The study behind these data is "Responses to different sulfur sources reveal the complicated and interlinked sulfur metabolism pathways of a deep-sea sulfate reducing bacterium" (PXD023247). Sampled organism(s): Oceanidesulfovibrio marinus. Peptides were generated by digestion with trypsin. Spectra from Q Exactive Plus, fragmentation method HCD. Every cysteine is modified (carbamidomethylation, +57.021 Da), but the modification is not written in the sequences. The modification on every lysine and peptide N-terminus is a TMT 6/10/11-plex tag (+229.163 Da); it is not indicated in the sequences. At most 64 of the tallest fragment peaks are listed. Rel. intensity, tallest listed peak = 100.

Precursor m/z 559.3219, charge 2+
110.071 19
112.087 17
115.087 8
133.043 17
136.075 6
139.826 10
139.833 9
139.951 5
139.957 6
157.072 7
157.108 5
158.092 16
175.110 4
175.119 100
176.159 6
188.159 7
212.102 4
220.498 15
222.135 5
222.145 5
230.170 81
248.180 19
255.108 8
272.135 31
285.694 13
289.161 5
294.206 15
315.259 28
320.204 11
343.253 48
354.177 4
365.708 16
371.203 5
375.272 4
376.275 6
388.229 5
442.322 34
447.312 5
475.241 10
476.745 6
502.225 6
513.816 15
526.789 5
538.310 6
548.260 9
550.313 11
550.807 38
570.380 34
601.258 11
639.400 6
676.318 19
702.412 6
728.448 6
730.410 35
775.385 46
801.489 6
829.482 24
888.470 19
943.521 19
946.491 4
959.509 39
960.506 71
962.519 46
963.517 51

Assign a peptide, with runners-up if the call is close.
LVQCVNR
How sure: 0.99
Not ruled out: nothing close

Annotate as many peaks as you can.
112.087,immonium R-NH3
133.043,immonium C(cam)
157.108,y1-H2O
158.092,y1-NH3
175.119,y1
230.170,cleaved tag
272.135,y2-NH3
289.161,y2
315.259,a1
343.253,b1
371.203,y3-NH3
388.229,y3
442.322,b2
548.260,y4
550.313,prec-H2O(2+)
550.807,prec-NH3(2+)
570.380,b3
676.318,y5
702.412,a4
730.410,b4
775.385,y6
801.489,a5
829.482,b5
943.521,b6

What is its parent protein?
Chemotaxis protein CheA (DQK91_07225, A0A6P1ZIY3), residues 712 to 718; it is shared, with other genes numbering 1.

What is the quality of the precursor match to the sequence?
The m/z should be 559.3211 in theory, so the error is +1.4 ppm.

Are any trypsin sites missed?
It has none.